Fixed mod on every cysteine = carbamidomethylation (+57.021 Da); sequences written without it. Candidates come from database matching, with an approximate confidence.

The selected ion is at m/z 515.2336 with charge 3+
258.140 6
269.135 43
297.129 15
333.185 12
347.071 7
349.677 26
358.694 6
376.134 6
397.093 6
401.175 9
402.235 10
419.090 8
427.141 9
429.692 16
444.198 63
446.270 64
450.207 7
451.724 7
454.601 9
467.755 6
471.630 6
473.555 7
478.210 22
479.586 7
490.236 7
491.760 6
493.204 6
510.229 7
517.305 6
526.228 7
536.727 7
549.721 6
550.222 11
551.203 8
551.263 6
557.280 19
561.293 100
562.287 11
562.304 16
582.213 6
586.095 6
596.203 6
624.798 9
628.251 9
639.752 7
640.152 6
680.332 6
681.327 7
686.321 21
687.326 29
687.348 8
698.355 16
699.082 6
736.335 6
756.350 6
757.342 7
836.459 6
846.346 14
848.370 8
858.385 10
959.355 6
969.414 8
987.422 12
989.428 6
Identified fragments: y3 +TGR = 333.185 | y4 +L = 446.270 | y5 +D = 561.293 | y6 +H = 698.355 | y6^2 = 349.677 | y7 +C = 858.385 | y7^2 = 429.692 | y8 +E(-18.01) = 969.414 | b5 = 686.321 | b6 +C = 846.346 | b8^2 +HD = 549.721 | y6-H2O = 680.332 | y6-NH3 = 681.327 | b2-H2O = 297.129 | b3-H2O = 444.198 | b4-H2O = 557.280
Best hit: QWFIE(-18.01)CHDLTGR
Confidence: tentative, 55%
Observed mass: 1542.679 Da

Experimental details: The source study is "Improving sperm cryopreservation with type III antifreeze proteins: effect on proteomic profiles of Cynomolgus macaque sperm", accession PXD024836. The sample: organism: Macaca fascicularis; material: sperm. Enzyme used for proteolysis: trypsin. Measured on timsTOF Pro.